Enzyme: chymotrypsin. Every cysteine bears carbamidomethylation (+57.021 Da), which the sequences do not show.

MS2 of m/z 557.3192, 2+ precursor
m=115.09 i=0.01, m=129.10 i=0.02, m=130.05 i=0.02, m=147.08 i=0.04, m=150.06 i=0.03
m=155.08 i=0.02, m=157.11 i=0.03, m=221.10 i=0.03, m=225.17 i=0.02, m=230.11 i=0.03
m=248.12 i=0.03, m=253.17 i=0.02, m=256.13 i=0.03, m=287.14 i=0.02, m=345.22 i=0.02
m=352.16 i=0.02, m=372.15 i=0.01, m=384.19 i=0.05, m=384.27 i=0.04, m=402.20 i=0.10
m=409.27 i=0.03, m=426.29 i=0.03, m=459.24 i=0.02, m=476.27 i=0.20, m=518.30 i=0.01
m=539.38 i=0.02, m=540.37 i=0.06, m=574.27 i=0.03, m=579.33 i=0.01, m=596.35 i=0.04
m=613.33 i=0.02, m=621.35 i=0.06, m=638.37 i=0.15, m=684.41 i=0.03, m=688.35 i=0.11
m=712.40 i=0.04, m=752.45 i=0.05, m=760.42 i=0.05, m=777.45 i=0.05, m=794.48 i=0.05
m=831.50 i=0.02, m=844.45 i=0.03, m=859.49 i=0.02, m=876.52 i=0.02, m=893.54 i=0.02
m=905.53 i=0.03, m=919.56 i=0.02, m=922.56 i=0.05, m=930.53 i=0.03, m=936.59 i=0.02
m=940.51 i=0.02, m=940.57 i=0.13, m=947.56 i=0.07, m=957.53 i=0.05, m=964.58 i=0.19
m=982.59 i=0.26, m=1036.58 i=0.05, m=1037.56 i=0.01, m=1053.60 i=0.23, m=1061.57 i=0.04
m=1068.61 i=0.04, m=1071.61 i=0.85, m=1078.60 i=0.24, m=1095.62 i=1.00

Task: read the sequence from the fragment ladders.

Since the precursor at m/z 557.3192 has charge 2+, its neutral mass is 1112.624 Da.

y ions in order from the C-terminus, measured from water plus a proton (19.018):
y1 150.06: +131.04 = M
y2 221.10: +71.04 = A
y4 476.27: +255.17 = a gap that fits R + V (order open)
y6 688.35: +212.08 = a gap that fits D + P (order open)
y7 844.45: +156.10 = R
y8 957.53: +113.08 = L/I
Remainder from the last y ion to MH+: 156.10 = R

Here is the b series, read from the N-terminus and starting from a proton (1.007):
b? 426.29: +425.28 = a stretch of undetermined residues
b? 638.37: +212.08 = a gap that fits D + P (order open)
b? 794.48: +156.11 = R
b? 893.54: +99.06 = V
b? 964.58: +71.04 = A
Whole peptide (MH+, less water) minus the last b ion: 131.04 = M

Reading, N- to C-terminus: RLR[gap 212.08]RVAM (unresolved stretches are given as masses). I and L are not distinguished.

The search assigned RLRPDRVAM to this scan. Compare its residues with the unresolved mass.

The gap of 212.08 is PD, calculated 212.080.
Its calculated mass is 1112.624 Da, and the precursor gives 1112.624.

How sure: 0.99
Explained peaks: y1 at 150.06, y2 at 221.10, b2-17 at 253.17, b3-17 at 409.27, b3 at 426.29, y4-17 at 459.24, y4 at 476.27, y5-17 at 574.27, b5-17 at 621.35, b5 at 638.37, y6 at 688.35, b6-17 at 777.45, b6 at 794.48, y7 at 844.45, b7-17 at 876.52, b7 at 893.54, a8 at 936.59, y8-17 at 940.51, b8-17 at 947.56, y8 at 957.53, b8 at 964.58